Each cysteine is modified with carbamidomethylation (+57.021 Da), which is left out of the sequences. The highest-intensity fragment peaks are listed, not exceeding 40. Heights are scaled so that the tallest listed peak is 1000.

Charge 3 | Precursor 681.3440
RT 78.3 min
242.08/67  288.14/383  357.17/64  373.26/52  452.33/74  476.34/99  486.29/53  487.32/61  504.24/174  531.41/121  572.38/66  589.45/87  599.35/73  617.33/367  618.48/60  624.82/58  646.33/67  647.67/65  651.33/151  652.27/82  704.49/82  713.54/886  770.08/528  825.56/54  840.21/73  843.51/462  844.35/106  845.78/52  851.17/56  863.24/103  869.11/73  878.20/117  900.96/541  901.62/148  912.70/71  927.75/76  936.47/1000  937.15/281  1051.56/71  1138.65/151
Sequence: GIADFLSNYQTSVDKDLR (99%)
Modified residues: none; Formula: C89H140N24O31; Monoisotopic mass: 2041.0116 Da; Precursor mass error: -0.7 ppm; Intensity explained: 76%; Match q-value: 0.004; Observed mass: 2041.010 Da
Fragment assignments: b3 (242.08), y2 (288.14), b4 (357.17), y6++ (373.26), a5 or y12+++ (476.34), b5-H2O (486.29), b5 (504.24), y4 or y9++ (531.41), a6 (589.45), b6-H2O (599.35), b6 (617.33), b6 13C (618.48), y16+++ (624.82), y5 (646.33), b7 or y12-H2O++ (704.49), y12++ (713.54), y13++ (770.08), y14++ (843.51), b16-H2O++ (869.11), b16++ (878.20), y15++ (900.96), y16++ (936.47)

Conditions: The sample is from Ovis aries. The sample: strain: Ile-de-France; material: granulosa cells from preovulatory follicles; fraction: gel band 1. The digesting enzyme was trypsin. The spectra were recorded on LTQ Orbitrap Velos. Low-resolution MS/MS; allow 0.5 m/z on fragment masses.